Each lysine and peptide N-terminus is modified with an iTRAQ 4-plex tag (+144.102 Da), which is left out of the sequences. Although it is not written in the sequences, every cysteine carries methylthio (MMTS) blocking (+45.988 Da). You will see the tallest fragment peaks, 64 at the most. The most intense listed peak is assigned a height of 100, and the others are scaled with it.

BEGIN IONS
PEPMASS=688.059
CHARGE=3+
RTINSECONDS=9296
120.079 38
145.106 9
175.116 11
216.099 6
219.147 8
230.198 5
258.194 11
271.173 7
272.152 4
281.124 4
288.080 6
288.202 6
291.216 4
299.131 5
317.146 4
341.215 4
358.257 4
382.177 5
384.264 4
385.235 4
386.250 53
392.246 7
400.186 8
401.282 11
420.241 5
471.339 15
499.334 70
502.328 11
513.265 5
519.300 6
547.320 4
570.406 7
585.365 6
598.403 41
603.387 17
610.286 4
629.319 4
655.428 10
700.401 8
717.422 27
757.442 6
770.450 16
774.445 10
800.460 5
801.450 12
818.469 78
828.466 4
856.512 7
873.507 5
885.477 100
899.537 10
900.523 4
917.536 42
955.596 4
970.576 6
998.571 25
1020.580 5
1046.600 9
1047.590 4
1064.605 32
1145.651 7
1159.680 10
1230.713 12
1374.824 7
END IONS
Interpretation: LQLVGDDIFVTNTTILR
Chance of being right: 99%
Modifications: only the fixed ones | Intensity explained: 83% | Bond coverage: 16 of 16 | Protein: Enolase (eno, B5EPM7) | Residues: 306-322 | Taxon: Acidithiobacillus ferrooxidans | Neutral mass: 2061.155 Da | Stretches of unproven order: none
Annotation: 120.079 [immonium F] | 175.116 [y1] | 216.099 [int. TN] | 230.198 [a1] | 258.194 [b1] | 271.173 [y2-NH3] | 288.080 [int. GDD] | 288.202 [y2] | 299.131 [int. TNT-H2O] | 317.146 [int. TNT] | 341.215 [int. QLV] | 358.257 [a2] | 384.264 [y3-NH3] | 386.250 [b2] | 401.282 [y3] | 471.339 [a3] | 499.334 [b3] | 502.328 [y4] | 570.406 [a4] | 585.365 [y5-H2O] | 598.403 [b4] | 603.387 [y5] | 655.428 [b5] | 700.401 [y6-NH3] | 717.422 [y6] | 770.450 [b6] | 800.460 [y7-H2O] | 801.450 [y7-NH3] | 818.469 [y7] | 885.477 [b7] | 899.537 [y8-H2O] | 900.523 [y8-NH3] | 917.536 [y8] | 998.571 [b8] | 1046.600 [y9-H2O] | 1047.590 [y9-NH3] | 1064.605 [y9] | 1159.680 [y10-H2O]

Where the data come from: The sample was obtained from Acidithiobacillus ferrooxidans ATCC 53993. Conditions of this sample: strain: ATCC 53993; material: cells; itraq mix: control (114), adapted to 100 mM CdSO4 (115), 60 min shock in 75 mM CdSO4 (116). Digest: trypsin. Data acquired on TripleTOF 5600.